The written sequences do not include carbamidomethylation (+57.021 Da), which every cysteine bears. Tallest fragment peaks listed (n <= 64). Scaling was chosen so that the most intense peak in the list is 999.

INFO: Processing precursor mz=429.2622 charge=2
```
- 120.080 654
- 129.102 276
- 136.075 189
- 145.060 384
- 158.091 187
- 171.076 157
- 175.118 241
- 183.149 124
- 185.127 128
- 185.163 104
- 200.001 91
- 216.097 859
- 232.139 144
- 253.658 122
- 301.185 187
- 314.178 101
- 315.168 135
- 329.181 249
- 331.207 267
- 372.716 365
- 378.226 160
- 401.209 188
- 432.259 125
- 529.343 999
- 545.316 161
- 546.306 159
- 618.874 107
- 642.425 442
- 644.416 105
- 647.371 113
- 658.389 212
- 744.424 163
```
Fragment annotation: 175.118 -> y1, 232.139 -> y2, 331.207 -> y3, 529.343 -> y5, 642.425 -> y6, 145.060 -> b2, 216.097 -> b3, 329.181 -> b4, 158.091 -> y1-NH3, 314.178 -> y3-NH3, 301.185 -> a4, 185.127 -> int AL
Call: SGALVVVGR, probability 0.99
PTMs: none | Theoretical neutral mass: 856.5131 Da | Share of listed intensity explained: 53% | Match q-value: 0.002 | Protein: TruB_N domain-containing protein (CELE_Y43B11AR.3, Q9N3X3) | Location: 64-72 | Species: Caenorhabditis elegans | Precursor neutral mass: 856.510 Da

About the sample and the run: Source species: Caenorhabditis elegans. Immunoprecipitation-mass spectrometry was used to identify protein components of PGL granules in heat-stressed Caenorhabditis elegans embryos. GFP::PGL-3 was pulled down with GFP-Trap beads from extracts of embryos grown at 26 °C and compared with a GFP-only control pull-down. Conditions of this sample: material: embryos; treatment: heat stress (26 °C); extract: GFP-Trap immunoprecipitation. Protein digestion was performed with trypsin. The fragmentation method was HCD, and the measurements were made on Orbitrap Exploris 480.